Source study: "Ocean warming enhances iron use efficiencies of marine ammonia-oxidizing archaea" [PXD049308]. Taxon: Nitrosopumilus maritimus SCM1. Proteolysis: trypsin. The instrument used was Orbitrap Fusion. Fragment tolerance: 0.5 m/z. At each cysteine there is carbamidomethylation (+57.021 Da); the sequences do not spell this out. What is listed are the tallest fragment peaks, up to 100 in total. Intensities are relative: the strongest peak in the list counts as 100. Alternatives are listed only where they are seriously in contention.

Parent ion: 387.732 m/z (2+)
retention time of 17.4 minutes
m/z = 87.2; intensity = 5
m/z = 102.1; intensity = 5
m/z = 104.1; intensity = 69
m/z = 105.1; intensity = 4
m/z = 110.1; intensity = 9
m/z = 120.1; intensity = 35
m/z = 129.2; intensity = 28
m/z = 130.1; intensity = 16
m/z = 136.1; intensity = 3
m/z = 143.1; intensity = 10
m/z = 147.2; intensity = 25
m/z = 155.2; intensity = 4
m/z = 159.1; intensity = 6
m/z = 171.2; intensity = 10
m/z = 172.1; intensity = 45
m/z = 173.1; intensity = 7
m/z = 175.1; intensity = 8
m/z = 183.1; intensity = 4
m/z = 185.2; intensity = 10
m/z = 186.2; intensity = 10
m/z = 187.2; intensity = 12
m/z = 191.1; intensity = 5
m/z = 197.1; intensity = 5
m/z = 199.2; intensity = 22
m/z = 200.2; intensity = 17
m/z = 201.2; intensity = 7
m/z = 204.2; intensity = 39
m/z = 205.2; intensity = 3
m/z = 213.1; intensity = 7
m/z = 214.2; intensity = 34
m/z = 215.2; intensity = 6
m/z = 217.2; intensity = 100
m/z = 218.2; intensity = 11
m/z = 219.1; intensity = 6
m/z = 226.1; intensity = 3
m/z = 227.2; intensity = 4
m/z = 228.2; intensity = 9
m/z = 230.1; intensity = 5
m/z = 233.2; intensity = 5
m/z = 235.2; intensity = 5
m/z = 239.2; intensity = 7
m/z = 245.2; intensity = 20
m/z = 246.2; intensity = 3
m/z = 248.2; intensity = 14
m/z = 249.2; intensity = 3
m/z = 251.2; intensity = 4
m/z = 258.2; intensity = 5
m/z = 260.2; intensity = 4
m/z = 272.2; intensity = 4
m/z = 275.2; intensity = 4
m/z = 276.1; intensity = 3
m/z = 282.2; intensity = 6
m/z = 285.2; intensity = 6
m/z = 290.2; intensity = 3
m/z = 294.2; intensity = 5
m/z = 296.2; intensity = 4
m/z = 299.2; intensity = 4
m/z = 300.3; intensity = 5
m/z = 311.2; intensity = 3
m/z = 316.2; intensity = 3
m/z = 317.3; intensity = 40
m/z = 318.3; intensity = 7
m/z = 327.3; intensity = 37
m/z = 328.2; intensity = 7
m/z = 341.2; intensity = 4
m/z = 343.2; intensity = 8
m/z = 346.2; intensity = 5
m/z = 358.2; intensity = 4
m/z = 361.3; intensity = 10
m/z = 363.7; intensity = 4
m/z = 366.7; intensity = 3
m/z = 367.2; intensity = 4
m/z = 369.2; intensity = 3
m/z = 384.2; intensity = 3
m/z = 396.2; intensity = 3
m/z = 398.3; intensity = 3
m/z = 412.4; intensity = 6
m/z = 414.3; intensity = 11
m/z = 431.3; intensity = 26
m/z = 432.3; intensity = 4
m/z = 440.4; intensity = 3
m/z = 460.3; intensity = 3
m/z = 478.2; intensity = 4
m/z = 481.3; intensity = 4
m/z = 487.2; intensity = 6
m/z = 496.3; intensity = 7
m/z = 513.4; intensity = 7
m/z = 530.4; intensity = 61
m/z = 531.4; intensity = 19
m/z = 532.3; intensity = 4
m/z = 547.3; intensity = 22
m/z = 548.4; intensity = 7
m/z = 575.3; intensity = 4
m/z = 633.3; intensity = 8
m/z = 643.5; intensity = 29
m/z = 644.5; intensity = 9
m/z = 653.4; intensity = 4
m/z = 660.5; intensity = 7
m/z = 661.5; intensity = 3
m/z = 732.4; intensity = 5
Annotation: 129.2 y1-H2O; 147.2 y1; 186.2 y2-H2O; 187.2 y2-NH3; 204.2 y2; 217.2 a2; 227.2 b2-H2O; 228.2 b2-NH3; 245.2 b2; 299.2 y3-H2O; 300.3 y3-NH3; 316.2 a3; 317.3 y3; 414.3 y4-NH3; 431.3 y4; 432.3 y4 isotope; 440.4 b4-H2O; 513.4 y5-NH3; 530.4 y5; 531.4 y5 isotope; 643.5 y6; 644.5 y6 isotope
Best hit: MLVNIGK (99%)
Calculated mass: 773.4469 Da; Bonds covered: 6 of 6; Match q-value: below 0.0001; Species: Nitrosopumilus maritimus; Observed mass: 773.449 Da; Stretches of unproven order: none